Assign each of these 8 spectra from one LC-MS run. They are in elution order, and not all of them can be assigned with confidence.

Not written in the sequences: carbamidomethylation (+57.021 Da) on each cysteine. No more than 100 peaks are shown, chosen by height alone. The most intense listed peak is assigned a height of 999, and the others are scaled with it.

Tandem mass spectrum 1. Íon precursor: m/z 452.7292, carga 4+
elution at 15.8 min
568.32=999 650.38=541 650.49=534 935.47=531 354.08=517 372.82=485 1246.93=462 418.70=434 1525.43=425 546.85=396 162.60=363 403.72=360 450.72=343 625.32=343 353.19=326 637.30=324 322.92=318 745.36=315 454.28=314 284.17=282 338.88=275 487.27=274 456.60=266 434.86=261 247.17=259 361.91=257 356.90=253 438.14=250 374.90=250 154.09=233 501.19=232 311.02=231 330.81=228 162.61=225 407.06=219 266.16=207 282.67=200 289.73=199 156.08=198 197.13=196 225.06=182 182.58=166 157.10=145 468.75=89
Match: RSPLNHTEVHESHHK
How sure: fairly confident
Alternative assignments: none
Ion assignments: y2 (284.17) | y5 (637.30) | b5 (568.32) | b6^2 (353.19) | b7^2 (403.72) | b8 (935.47) | y2-H2O (266.16)

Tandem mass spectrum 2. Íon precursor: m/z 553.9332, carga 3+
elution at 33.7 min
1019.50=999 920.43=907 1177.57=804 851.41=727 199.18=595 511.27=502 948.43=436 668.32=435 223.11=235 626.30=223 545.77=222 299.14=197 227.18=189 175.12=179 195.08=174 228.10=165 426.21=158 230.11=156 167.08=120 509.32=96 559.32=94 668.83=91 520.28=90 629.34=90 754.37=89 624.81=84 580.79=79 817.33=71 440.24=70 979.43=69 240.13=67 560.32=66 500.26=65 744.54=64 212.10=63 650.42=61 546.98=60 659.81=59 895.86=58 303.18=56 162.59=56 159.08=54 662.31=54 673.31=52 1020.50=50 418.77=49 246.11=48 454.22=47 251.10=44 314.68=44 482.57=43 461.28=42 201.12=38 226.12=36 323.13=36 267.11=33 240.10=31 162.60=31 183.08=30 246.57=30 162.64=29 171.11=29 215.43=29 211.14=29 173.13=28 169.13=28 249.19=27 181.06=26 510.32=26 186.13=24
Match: ILSASAVS[Phospho]PQDAHQR
How sure: confident
Alternative assignments: none
Ion assignments: y1 (175.12) | y2 (303.18) | y3 (440.24) | y4 (511.27) | y5 (626.30) | y6 (754.37) | y7 (851.41) | y7^2 (426.21) | b2 (227.18) | y8-H3PO4 (920.43) | y9-H3PO4 (1019.50) | y10-H3PO4^2 (545.77) | y11-H3PO4 (1177.57) | y12-H3PO4^2 (624.81) | y13-H3PO4^2 (668.32) | a2 (199.18) | internal-SA (159.08) | internal-AV (171.11) | internal-LS-CO (173.13) | internal-LS (201.12) | internal-ASA-H2O (212.10) | internal-PQ (226.12) | internal-SAS-H2O (228.10) | internal-ASA (230.11) | internal-SAS (246.11) | y13-H3PO4^2 M+1 (668.83) | y9-H3PO4 M+1 (1020.50)

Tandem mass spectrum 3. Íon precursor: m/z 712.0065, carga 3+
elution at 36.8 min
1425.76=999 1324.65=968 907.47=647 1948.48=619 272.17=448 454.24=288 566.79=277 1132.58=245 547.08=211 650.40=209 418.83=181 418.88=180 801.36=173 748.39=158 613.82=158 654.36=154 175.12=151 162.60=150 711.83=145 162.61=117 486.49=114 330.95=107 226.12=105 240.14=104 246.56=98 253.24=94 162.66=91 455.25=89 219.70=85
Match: SAPAQSS[Phospho]PPVPQPPTHTAQR
How sure: doubtful
Alternative assignments: S[Phospho]APAQSSPPVPQPPTHTAQR (doubtful); SAPAQS[Phospho]SPPVPQPPTHTAQR (doubtful)
The site of the modification is ambiguous.
Ion assignments (first sequence): y1 (175.12) | y8 (907.47) | y8^2 (454.24) | y10 (1132.58) | y10^2 (566.79) | y13 (1425.76)

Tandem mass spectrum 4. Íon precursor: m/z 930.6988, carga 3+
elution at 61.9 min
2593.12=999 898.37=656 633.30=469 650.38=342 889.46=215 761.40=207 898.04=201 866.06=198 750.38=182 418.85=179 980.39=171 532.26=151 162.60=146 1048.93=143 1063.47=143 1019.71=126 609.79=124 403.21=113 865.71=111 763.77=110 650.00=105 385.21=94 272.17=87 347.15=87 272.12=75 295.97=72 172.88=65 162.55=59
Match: AAELLHDS[Phospho]EDES[Phospho]DAEEQKTEMPR
How sure: confident
Alternative assignments: none
Ion assignments: y2 (272.17) | y3 (403.21) | y4 (532.26) | y5 (633.30) | y6 (761.40) | y7 (889.46) | y10^2 (609.79) | b3 (272.12) | b4 (385.21) | b7 (750.38) | b10-H3PO4 (1063.47) | parent-H3PO4^3 (898.04)

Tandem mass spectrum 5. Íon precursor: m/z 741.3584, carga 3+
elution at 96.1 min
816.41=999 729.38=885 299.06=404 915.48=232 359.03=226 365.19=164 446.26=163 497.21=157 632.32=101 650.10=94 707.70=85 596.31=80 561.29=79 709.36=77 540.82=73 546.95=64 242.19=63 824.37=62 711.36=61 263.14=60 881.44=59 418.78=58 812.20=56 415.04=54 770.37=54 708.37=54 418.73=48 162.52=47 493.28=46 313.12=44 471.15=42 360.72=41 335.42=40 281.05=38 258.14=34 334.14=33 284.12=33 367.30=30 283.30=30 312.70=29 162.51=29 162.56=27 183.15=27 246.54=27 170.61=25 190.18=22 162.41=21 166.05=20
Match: KLPGGLS[Phospho]VDTDGSVSPADGLEK
How sure: tentative
Alternative assignments: KLPGGLSVDT[Phospho]DGSVSPADGLEK (doubtful); KLPGGLSVDTDGS[Phospho]VSPADGLEK (doubtful)
The site of the modification is ambiguous.
Ion assignments (first sequence): y4 (446.26) | y5 (561.29) | y6 (632.32) | y7 (729.38) | y7^2 (365.19) | y8 (816.41) | y9 (915.48) | b2 (242.19) | y2-H2O (258.14) | internal-PAD (284.12)

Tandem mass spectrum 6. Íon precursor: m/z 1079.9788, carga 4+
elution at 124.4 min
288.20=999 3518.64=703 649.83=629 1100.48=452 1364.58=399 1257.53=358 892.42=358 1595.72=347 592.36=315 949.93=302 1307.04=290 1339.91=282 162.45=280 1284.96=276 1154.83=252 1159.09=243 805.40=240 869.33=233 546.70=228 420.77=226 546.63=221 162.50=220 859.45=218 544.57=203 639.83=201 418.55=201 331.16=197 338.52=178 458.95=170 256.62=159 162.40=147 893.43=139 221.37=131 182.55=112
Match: HKLNVPETMTEVLDVS[Phospho]DEEGDDTMTGDGGEYLRAEDLR
How sure: doubtful
Alternative assignments: HKLNVPET[Phospho]MTEVLDVSDEEGDDTMTGDGGEYLRAEDLR (doubtful); HKLNVPETMT[Phospho]EVLDVSDEEGDDTMTGDGGEYLRAEDLR (doubtful)
The site of the modification is ambiguous.
Ion assignments (first sequence): y2 (288.20) | y11^2 (639.83) | y16^2 (892.42) | y17^2 (949.93) | y20^2 (1100.48) | b5 (592.36)

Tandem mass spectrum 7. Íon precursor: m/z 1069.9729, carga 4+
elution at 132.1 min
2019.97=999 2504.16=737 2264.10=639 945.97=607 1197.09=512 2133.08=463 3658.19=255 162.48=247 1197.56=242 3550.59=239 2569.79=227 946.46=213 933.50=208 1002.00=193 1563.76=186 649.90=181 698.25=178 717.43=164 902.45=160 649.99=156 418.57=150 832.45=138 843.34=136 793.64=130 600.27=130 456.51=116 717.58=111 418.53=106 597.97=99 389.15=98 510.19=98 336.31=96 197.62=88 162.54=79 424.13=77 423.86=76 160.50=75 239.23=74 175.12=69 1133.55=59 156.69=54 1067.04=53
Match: SRS[Phospho]TADGADEDSQDQLQEMLESGALDEEQKTDNTTLLR
How sure: tentative
Alternative assignments: S[Phospho]RSTADGADEDSQDQLQEMLESGALDEEQKTDNTTLLR (doubtful); SRST[Phospho]ADGADEDSQDQLQEMLESGALDEEQKTDNTTLLR (doubtful)
The site of the modification is ambiguous.
Ion assignments (first sequence): y1 (175.12) | y6 (717.43) | y7 (832.45) | y8 (933.50) | y16^2 (902.45) | y17^2 (945.97) | y18 (2019.97) | y19 (2133.08) | y19^2 (1067.04) | y20 (2264.10) | y21^2 (1197.09) | b6 (698.25) | y18-NH3^2 (1002.00) | y22-NH3 (2504.16) | b6-H3PO4 (600.27) | internal-QEM (389.15)

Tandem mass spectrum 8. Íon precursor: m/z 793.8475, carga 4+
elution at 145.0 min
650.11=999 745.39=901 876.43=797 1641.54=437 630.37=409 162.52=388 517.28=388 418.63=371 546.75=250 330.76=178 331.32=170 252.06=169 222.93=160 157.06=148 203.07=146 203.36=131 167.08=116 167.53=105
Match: SDGDSISYEYSSLKEEES[Phospho]PIMDLPCLK
How sure: doubtful
Alternative assignments: SDGDS[Phospho]ISYEYSSLKEEESPIMDLPCLK (doubtful); SDGDSIS[Phospho]YEYSSLKEEESPIMDLPCLK (doubtful); SDGDSISYEYS[Phospho]SLKEEESPIMDLPCLK (doubtful)
The site of the modification is ambiguous.
Ion assignments (first sequence): y4 (517.28) | y5 (630.37) | y6 (745.39) | y7 (876.43) | b2 (203.07)

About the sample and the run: The biological source of the sample is Carassius carassius. The study asks how protein phosphorylation in the brain and liver of the anoxia-tolerant crucian carp changes during anoxia and reoxygenation. Fish were kept 5 days in normoxia, 5 days in anoxia, or 5 days in anoxia followed by 1 day of reoxygenation, and phosphopeptides were quantified label-free. This deposit holds only brain runs. Sample conditions: material: brain; extract: phosphopeptides (TiO2 enrichment). Protein cleavage by trypsin. Instrument of acquisition: Q Exactive.